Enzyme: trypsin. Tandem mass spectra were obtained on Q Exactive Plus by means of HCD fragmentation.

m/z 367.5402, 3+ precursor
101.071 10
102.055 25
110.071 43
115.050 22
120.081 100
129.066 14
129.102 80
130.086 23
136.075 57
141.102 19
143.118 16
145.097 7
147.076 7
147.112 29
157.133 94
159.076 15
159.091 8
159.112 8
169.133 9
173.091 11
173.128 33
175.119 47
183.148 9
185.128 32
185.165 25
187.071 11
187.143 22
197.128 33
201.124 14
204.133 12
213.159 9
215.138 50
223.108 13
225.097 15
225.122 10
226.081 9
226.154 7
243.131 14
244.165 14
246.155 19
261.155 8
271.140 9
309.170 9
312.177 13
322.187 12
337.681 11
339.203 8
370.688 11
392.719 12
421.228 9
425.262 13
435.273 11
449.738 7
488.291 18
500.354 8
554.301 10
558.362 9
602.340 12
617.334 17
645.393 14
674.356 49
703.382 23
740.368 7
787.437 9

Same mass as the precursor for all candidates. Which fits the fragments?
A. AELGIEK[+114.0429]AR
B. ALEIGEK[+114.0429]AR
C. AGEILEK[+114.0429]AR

B; ALEIGEK[+114.0429]AR.

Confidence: almost certain
Matched peaks: E immonium 102.055, a2 157.133, y1 175.119, b2 185.128, y2 246.155, y4++ 309.170, y5++ 337.681, y7-H2O++ 449.738, y3 488.291, y4 617.334, y5 674.356, y6 787.437